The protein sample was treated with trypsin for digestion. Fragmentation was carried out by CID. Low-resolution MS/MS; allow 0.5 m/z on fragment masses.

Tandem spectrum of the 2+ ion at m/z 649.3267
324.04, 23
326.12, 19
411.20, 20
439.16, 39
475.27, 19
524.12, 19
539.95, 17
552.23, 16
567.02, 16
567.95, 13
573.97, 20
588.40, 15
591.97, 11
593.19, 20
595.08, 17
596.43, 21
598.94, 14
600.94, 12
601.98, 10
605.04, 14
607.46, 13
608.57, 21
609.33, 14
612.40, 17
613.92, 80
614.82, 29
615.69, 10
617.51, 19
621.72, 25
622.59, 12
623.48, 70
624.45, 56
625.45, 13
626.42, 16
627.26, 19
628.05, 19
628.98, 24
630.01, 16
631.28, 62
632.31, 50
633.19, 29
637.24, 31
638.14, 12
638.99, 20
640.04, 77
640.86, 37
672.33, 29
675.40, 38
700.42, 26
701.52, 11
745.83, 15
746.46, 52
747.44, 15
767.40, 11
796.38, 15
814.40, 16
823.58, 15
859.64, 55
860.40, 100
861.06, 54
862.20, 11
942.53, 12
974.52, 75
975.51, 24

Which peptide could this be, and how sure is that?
{"YC[+57.0215]DIASLGSLAK": "confident, 99%"}

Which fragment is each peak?
b2 at 324.04; a3 at 411.20; b3 at 439.16; y5 at 475.27; b4 at 552.23; y6 at 588.40; precursor-H2O²⁺ at 640.04; y7 at 675.40; y8 at 746.46; y8 isotope at 747.44; y9 at 859.64; y10 at 974.52; y10 isotope at 975.51

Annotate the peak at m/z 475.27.
At m/z 475.27: y5, corresponding to the last 5 residues (GSLAK), charge 1+.

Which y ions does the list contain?
y5, y6, y7, y8, y9 and y10.